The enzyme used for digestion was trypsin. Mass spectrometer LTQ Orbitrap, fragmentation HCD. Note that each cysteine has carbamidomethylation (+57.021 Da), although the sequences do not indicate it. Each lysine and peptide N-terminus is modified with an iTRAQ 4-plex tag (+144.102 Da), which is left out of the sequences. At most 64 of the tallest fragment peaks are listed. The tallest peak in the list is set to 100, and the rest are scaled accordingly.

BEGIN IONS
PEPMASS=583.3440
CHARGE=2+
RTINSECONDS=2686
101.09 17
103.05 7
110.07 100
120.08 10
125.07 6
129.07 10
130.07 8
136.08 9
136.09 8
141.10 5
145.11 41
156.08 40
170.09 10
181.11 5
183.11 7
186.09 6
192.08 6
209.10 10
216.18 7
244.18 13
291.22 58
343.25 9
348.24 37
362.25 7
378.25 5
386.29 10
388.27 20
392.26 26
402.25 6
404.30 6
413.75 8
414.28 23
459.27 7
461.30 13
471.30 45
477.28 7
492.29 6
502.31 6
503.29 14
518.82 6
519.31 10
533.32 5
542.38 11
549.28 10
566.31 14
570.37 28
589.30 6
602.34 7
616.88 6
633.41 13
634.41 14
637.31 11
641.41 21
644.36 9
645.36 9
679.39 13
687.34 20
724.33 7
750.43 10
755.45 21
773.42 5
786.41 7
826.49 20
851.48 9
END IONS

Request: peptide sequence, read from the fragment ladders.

Converting the precursor at m/z 583.3440 (2+) to neutral mass gives 1164.673 Da.

b series, read from the N-terminus, beginning at a proton (1.007):
b1 244.18: +243.17 = V with the terminal +144.10
b2 343.25: +99.07 = V
b3 414.28: +71.03 = A
b4 471.30: +57.02 = G
b5 570.37: +99.07 = V
b6 641.41: +71.04 = A
b7 755.45: +114.04 = N
b8 826.49: +71.04 = A
What is left from the last b ion to MH+ less water: 321.18 = a stretch that the mass alone does not identify

Result: VVAGVANA<321.18>, incomplete where a mass is shown.

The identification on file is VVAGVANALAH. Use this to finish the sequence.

Gap 321.18 -> LAH (321.180)
Peptide mass: 1164.674 Da (calculated).

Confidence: 0.99
Peak annotations: [(110.07, "immonium H"), (145.11, "whole tag"), (156.08, "y1"), (209.10, "y2-H2O"), (216.18, "a1"), (244.18, "b1"), (343.25, "b2"), (386.29, "a3"), (414.28, "b3"), (471.30, "b4"), (542.38, "a5"), (570.37, "b5"), (641.41, "b6"), (755.45, "b7"), (826.49, "b8")]